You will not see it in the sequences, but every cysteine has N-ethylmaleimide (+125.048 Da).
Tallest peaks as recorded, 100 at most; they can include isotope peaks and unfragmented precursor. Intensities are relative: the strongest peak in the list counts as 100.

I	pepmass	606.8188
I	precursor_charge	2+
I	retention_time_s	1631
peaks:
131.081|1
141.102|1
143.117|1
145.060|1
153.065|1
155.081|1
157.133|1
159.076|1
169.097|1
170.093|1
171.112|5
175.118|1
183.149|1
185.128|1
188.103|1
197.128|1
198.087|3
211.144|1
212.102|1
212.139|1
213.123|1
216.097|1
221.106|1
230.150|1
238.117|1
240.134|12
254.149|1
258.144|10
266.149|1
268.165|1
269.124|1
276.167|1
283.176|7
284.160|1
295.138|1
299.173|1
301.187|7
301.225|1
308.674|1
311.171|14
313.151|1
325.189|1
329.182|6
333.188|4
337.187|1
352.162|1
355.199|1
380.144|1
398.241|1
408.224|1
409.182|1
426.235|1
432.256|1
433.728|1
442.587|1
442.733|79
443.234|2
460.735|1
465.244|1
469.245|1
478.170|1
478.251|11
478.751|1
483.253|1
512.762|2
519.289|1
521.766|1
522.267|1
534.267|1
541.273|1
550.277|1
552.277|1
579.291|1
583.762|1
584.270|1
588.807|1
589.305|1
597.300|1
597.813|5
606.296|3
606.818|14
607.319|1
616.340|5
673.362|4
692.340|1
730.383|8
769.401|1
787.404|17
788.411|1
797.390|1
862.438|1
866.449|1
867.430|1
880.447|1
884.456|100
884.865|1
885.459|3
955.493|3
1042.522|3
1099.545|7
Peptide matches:
#1 IGSAPGGGPSVGTR (confidence 0.99)
Formula: C50H85N17O18; Calculated monoisotopic mass: 1211.6258 Da; Precursor error: -2.3 ppm; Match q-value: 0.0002; Neutral mass: 1211.623 Da; Order not fixed by the main ion series: none
Fragment matches: y10 (884.456) | y10++ (442.733) | y9 (787.404) | prec++ (606.818) | b4-H2O (311.171) | b3-H2O (240.134) | y11++ (478.251) | b3 (258.144) | y8 (730.383) | y13 (1099.545) | a4 (301.187) | b4 (329.182) | y6 (616.340) | prec-H2O++ (597.813) | b2 (171.112) | y7 (673.362) | y3 (333.188) | y11 (955.493) | y12 (1042.522) | internal GSA-H2O (198.087) | y10 M+1 (885.459) | y10++ M+1 (443.234) | y12-H2O++ (512.762) | internal PG (155.081) | internal PGGG (269.124) | y10-H2O++ (433.728) | y10-NH3 (867.430) | y10-H2O (866.449) | y1 (175.118) | y13++ (550.277) | internal GSA (216.097) | b5-H2O (408.224) | internal PSV (284.160) | b6-H2O (465.244) | y4 (432.256) | y13-H2O++ (541.273) | internal PGG (212.102) | b11 (880.447) | a2 (143.117) | b5 (426.235) | prec++ M+1 (607.319) | internal SA-CO (131.081) | internal SA (159.076) | y12++ (521.766) | y12++ M+1 (522.267) | a5 (398.241) | b8-H2O (579.291) | b11-H2O (862.438) | b8 (597.300) | internal GS (145.060) | y5 (519.289) | y11++ M+1 (478.751) | y2 (276.167) | internal AP-CO (141.102) | y9 M+1 (788.411) | internal PSV-H2O (266.149) | y7++ (337.187) | internal AP (169.097) | a3 (230.150) | y11-H2O++ (469.245) | internal GSAP (313.151) | y9-H2O (769.401) | b6 (483.253)

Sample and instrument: The study covers Yarrowia lipolytica and Rhodotorula toruloides. Experimental condition: strain: IFO0880; material: cells; method: label-free data-dependent acquisition, Orbitrap Fusion Lumos. For digestion, trypsin was used. Fragment ions were generated by HCD.